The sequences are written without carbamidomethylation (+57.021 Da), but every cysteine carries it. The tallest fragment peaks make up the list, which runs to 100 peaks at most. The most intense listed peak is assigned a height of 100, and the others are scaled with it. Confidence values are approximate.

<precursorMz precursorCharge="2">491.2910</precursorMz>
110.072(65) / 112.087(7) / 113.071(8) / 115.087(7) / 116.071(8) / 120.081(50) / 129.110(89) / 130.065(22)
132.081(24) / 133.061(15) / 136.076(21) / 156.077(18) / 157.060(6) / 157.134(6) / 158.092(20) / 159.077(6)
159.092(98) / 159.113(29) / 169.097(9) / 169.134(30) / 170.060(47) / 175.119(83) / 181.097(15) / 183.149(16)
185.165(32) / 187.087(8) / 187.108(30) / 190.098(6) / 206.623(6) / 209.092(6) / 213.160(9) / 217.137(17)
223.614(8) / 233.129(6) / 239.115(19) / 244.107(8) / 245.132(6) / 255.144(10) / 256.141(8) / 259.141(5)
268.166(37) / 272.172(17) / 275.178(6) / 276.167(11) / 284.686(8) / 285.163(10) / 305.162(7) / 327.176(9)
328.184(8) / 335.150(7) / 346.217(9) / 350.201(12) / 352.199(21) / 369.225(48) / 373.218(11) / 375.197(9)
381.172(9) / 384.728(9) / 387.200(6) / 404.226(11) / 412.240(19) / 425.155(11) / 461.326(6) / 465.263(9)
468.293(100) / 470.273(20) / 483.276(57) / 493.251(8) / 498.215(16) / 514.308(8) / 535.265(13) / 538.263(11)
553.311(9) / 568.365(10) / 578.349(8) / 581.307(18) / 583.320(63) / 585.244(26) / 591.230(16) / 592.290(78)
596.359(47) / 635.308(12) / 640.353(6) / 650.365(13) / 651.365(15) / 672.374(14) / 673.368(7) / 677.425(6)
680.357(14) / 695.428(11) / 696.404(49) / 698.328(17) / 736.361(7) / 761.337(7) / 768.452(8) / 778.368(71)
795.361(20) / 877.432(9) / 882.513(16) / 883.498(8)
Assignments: 468.293 (y4), 175.119 (y1), 583.320 (y5), 696.404 (y6), 369.225 (y3), 268.166 (b3-H2O), 187.108 (b2), 159.113 (a2), 352.199 (y3-NH3), 158.092 (y1-NH3), 272.172 (y2), 882.513 (y8), 255.144 (y2-NH3), 169.097 (b2-H2O), 112.087 (imm R-NH3)
Assignment: VSVLDVPPR
How sure: high
Modified residues: none
Theoretical neutral mass: 980.5655 Da
Mass error: +2.0 ppm
Cleavages seen: 8 of 8
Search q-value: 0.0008
Neutral mass: 980.567 Da
Cleavage: one end was not made by the enzyme
Order not shown by the fragments: none

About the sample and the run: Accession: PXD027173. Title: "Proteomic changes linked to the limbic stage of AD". Species: Homo sapiens. Conditions of this sample: material: brain tissue, entorhinal cortex; clinical group: Alzheimer's disease (Braak stage III-IV); extract: NAS-d3 chemical acetylation, unenriched peptides (global proteome and acetylome). Protein cleavage by trypsin. For these measurements the instrument was Q Exactive HF and fragmentation was done by HCD.